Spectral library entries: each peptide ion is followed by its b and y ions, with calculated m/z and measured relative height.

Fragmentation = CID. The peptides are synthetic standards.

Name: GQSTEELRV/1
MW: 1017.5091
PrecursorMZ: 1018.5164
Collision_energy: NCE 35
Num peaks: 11
374.167 5 b4
387.271 641 y3
503.210 20 b5
516.314 444 y4
632.252 45 b6
645.357 81 y5
745.336 82 b7
746.404 130 y6
833.436 185 y7
901.437 999 b8
961.495 22 y8

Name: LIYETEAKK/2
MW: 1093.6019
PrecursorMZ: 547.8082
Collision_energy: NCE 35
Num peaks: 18
147.113 1 y1
227.175 156 b2
275.208 12 y2
346.245 50 y3
353.193 1 y6^2
390.239 30 b3
434.724 443 y7^2
475.287 33 y4
491.266 194 y8^2
519.281 30 b4
576.335 155 y5
620.329 16 b5
705.378 166 y6
749.372 19 b6
820.409 25 b7
868.441 999 y7
948.504 19 b8
981.525 25 y8

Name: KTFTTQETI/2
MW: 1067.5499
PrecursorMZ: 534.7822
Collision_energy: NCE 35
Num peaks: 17
230.150 81 b2
233.150 548 y2
290.160 4 b5^2
354.190 6 b6^2
362.192 151 y3
377.218 179 b3
469.235 854 b8^2
478.266 509 b4
490.251 807 y4
579.314 361 b5
591.298 260 y5
692.346 268 y6
707.372 318 b6
836.415 999 b7
839.415 156 y7
937.463 644 b8
940.462 12 y8

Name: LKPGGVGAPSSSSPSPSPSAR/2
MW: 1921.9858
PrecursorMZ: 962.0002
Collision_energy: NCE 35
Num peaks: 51
333.188 1 y3
339.239 1 b3
396.261 2 b4
430.241 14 y4
453.282 2 b5
476.267 1 b11^2
517.273 5 y5
530.257 1 y11^2
552.350 12 b6
563.299 2 b13^2
609.372 10 b7
614.326 33 y6
622.299 16 y13^2
655.341 2 b15^2
657.818 7 y14^2
680.409 30 b8
686.329 9 y15^2
701.358 10 y7
735.863 5 y16^2
747.383 5 b17^2
764.374 13 y17^2
777.462 2 b9
792.884 7 y18^2
795.910 1 b18^2
798.410 91 y8
839.426 5 b19^2
841.411 999 y19^2
864.494 4 b10
874.944 5 b20^2
885.442 37 y9
905.458 32 y20^2
951.526 6 b11
972.474 23 y10
1038.558 11 b12
1059.506 22 y11
1125.590 19 b13
1146.539 12 y12
1222.643 2 b14
1243.591 372 y13
1309.675 11 b15
1314.628 39 y14
1371.650 132 y15
1406.727 1 b16
1470.718 11 y16
1493.759 6 b17
1527.740 14 y17
1584.761 7 y18
1677.844 1 b19
1681.814 39 y19
1748.881 7 b20
1809.909 1 y20

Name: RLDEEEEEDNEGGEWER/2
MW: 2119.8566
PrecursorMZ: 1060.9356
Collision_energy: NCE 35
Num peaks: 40
304.162 2 y2
385.219 155 b3
488.710 2 y8^2
490.241 113 y3
514.262 59 b4
546.223 1 y9^2
573.233 2 b9^2
619.283 9 y4
630.255 1 b10^2
643.305 90 b5
675.266 2 y11^2
676.305 33 y5
733.326 335 y6
772.347 124 b6
804.308 1 y13^2
816.319 4 b14^2
862.369 38 y7
868.830 3 y14^2
901.390 150 b7
909.358 6 b15^2
926.343 1 y15^2
973.880 8 b16^2
976.412 999 y8
1030.432 148 b8
1091.439 131 y9
1145.459 950 b9
1220.481 120 y10
1259.502 57 b10
1349.524 135 y11
1388.545 226 b11
1445.566 38 b12
1478.567 88 y12
1502.588 29 b13
1607.609 90 y13
1631.630 147 b14
1736.652 205 y14
1817.710 25 b15
1851.679 37 y15
1946.752 111 b16
1964.763 37 y16

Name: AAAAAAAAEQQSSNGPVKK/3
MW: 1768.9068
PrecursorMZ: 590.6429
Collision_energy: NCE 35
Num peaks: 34
214.119 41 b3
236.168 3 y4^2
275.208 11 y2
285.156 75 b4
356.193 85 b5
365.216 27 y7^2
374.276 8 y3
408.732 6 y8^2
427.230 98 b6
471.329 11 y4
472.762 32 y9^2
498.267 187 b7
528.350 44 y5
536.791 97 y10^2
569.304 140 b8
601.312 80 y11^2
636.831 220 y12^2
642.393 10 y6
672.349 360 y13^2
698.347 26 b9
707.868 584 y14^2
729.425 3 y7
743.386 699 y15^2
778.905 465 y16^2
812.408 34 b18^2
814.424 999 y17^2
816.457 52 y8
826.405 7 b10
849.942 22 y18^2
944.516 7 y9
954.464 7 b11
1041.496 6 b12
1128.528 1 b13
1242.571 1 b14

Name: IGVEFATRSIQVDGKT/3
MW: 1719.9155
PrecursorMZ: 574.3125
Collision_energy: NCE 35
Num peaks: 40
171.113 16 b2
248.160 7 y2
260.142 2 y5^2
270.181 61 b3
305.182 57 y3
324.172 29 y6^2
380.714 15 y7^2
399.224 72 b4
420.209 119 y4
424.230 20 y8^2
437.743 90 b8^2
481.259 78 b9^2
502.280 97 y9^2
519.277 151 y5
537.801 118 b10^2
546.292 131 b5
552.804 274 y10^2
588.323 170 y11^2
601.830 207 b11^2
617.329 45 b6
647.336 208 y6
651.364 88 b12^2
661.857 730 y12^2
708.878 80 b13^2
718.377 39 b7
726.378 939 y13^2
737.388 148 b14^2
760.420 37 y7
775.912 304 y14^2
801.436 274 b15^2
804.423 999 y15^2
847.452 63 y8
874.478 10 b8
961.510 55 b9
1003.553 2 y9
1074.594 38 b10
1104.601 1 y10
1202.653 8 b11
1301.721 9 b12
1416.748 1 b13

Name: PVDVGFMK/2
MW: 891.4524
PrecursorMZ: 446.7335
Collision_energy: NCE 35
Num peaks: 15
147.113 22 y1
197.128 171 b2
278.153 28 y2
291.159 1 y5^2
312.155 105 b3
398.207 2 y7^2
411.224 47 b4
425.222 15 y3
468.245 9 b5
482.243 106 y4
581.312 117 y5
615.314 25 b6
696.339 999 y6
746.354 21 b7
795.407 173 y7

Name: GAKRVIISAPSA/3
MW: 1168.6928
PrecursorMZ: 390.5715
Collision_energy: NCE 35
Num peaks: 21
129.066 9 b2
129.084 9 b3^2
177.087 22 y2
207.135 2 b4^2
257.161 14 b3
274.140 50 y3
313.211 28 b6^2
369.753 193 b7^2
413.262 13 b4
413.269 13 b8^2
432.209 1 y5
448.787 563 b9^2
497.314 120 b10^2
512.330 18 b5
521.324 2 y10^2
540.830 999 b11^2
545.293 2 y6
625.414 5 b6
738.498 4 b7
825.531 1 b8
896.568 4 b9

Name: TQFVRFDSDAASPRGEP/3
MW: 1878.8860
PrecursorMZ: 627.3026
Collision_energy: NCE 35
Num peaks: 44
230.114 104 b2
245.113 3 y2
278.148 14 y5^2
302.135 3 y3
316.679 4 b5^2
321.664 31 y6^2
357.182 42 y7^2
377.182 32 b3
390.214 3 b6^2
392.701 17 y8^2
447.727 40 b7^2
450.215 8 y9^2
458.236 11 y4
476.250 25 b4
491.243 32 b8^2
493.731 10 y10^2
548.757 185 b9^2
551.244 21 y11^2
555.289 343 y5
584.275 406 b10^2
619.794 47 b11^2
632.352 12 b5
642.321 433 y6
663.310 122 b12^2
702.829 32 y13^2
711.836 7 b13^2
713.358 321 y7
752.363 122 y14^2
779.420 8 b6
784.395 87 y8
818.397 22 b15^2
825.897 999 y15^2
882.919 768 b16^2
889.926 7 y16^2
894.447 26 b7
899.422 24 y9
981.479 16 b8
986.454 21 y10
1096.506 33 b9
1101.481 1 y11
1167.543 27 b10
1238.580 22 b11
1248.549 1 y12
1325.612 4 b12

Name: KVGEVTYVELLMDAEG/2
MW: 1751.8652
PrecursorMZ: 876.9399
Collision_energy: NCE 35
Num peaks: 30
276.119 30 y3
285.192 11 b3
391.146 74 y4
414.235 52 b4
503.266 20 b9^2
513.303 129 b5
522.186 217 y5
614.351 173 b6
616.350 148 b11^2
635.271 194 y6
681.870 70 b12^2
739.384 330 b13^2
748.355 245 y7
774.903 481 b14^2
777.414 425 b7
839.424 999 b15^2
876.483 1 b8
877.397 8 y8
976.466 162 y9
1005.525 311 b9
1118.609 516 b10
1139.529 68 y10
1231.693 701 b11
1240.577 67 y11
1339.645 16 y12
1362.734 420 b12
1468.688 1 y13
1477.761 159 b13
1525.709 17 y14
1548.798 123 b14

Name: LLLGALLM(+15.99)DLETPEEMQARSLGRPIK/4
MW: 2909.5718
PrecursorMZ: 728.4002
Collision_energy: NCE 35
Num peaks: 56
227.175 56 b2
228.490 11 y6^3
257.179 3 y4^2
260.197 2 y2
333.214 8 y9^3
340.259 32 b3
342.232 9 y6^2
357.250 13 y3
375.900 16 y10^3
397.281 16 b4
463.798 7 y8^2
468.318 73 b5
499.317 21 y9^2
505.608 18 y13^3
513.351 17 y4
537.959 276 y14^3
563.346 37 y10^2
570.372 37 y5
571.642 77 y15^3
581.402 65 b6
614.656 28 y16^3
628.866 28 y11^2
652.351 56 y17^3
683.456 48 y6
690.693 60 y18^3
693.388 77 y12^2
694.486 59 b7
770.488 20 y7
777.400 235 y20^3
806.435 423 y14^2
838.773 254 y22^3
841.522 42 b8
852.117 112 b23^3
856.959 246 y15^2
857.781 453 y23^3
884.468 50 b24^3
895.475 999 y24^3
921.481 162 y16^2
926.589 29 y8
933.170 137 y25^3
956.549 66 b9
997.627 13 y9
1035.536 61 y18^2
1069.633 42 b10
1109.054 32 y19^2
1114.569 3 b20^2
1125.685 7 y10
1165.596 19 y20^2
1198.675 29 b11
1199.621 30 b22^2
1222.138 6 y21^2
1277.672 1 b23^2
1299.723 22 b12
1342.709 1 y24^2
1611.864 1 y14
1654.861 1 b15